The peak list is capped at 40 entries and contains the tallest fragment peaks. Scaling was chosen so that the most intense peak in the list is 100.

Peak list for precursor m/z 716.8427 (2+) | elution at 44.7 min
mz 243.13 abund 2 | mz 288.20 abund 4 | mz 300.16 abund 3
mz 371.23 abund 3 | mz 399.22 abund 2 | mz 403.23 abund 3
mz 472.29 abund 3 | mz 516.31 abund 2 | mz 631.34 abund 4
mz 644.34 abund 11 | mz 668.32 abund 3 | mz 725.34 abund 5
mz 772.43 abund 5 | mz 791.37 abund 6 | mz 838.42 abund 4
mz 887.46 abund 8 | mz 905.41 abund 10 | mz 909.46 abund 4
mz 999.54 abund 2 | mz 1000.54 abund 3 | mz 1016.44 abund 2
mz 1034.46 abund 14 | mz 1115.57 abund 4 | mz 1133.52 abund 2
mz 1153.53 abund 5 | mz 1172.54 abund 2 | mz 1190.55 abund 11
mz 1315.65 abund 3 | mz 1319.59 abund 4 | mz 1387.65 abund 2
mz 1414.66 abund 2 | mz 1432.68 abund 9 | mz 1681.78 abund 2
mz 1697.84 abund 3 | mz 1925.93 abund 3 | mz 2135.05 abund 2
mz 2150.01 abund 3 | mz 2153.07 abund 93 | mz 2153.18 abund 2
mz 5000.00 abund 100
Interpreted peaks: 288.20 y(2), 403.23 y(3), 516.31 y(4), 631.34 y(5), 791.37 y(6), 905.41 y(7), 1034.46 y(8), 1133.52 y(9), 1190.55 y(10), 1319.59 y(11), 243.13 b(2), 300.16 b(3), 399.22 b(4), 1016.44 y(8)-H2O, 1172.54 y(10)-H2O, 371.23 a(4), 1432.68 parent
Candidates, best first:
  LEGVENC[+57.0215]DIDIR, 0.99
Elemental formula: C58H97N17O23S | Cleavages seen: 10 of 11 | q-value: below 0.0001 | Neutral mass: 1431.671 Da | Residues whose order the peaks leave open: I11-R12

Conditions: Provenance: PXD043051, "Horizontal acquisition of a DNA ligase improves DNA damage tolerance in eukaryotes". The biological material was derived from Adineta vaga. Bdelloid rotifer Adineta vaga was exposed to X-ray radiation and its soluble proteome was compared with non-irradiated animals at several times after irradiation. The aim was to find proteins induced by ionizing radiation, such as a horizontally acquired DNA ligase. Sample details: material: whole animal soluble protein extract. Enzyme used for proteolysis: trypsin. What were the spectra measured on? timsTOF Pro.